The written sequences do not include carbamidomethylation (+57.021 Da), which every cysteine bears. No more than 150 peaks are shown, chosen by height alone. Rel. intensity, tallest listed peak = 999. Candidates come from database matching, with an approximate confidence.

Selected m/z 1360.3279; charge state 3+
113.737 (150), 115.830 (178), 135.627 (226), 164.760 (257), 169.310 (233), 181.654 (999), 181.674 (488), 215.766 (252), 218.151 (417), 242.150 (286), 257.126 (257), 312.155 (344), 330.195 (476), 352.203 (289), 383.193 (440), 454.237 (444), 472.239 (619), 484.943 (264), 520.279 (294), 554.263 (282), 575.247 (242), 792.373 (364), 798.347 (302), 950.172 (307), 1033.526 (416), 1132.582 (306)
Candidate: ESLAAITTAQQLATELDDEYVSTEHVMVGLATGDSDVAK (prob. 60%)
Measured neutral mass: 4077.962 Da
Annotated peaks:
218.151 → y2
242.150 → GLA internal
312.155 → b3-H2O
383.193 → b4-H2O
472.239 → b5
792.373 → y8
1033.526 → y11
1132.582 → y12

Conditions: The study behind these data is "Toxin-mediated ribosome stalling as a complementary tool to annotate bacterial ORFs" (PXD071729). Sample: Mycobacterium tuberculosis H37Rv. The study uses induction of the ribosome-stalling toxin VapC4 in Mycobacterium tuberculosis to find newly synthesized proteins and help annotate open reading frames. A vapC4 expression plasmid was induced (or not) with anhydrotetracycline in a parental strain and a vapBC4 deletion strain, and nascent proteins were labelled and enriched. Digestion: trypsin. Measured on Orbitrap Eclipse.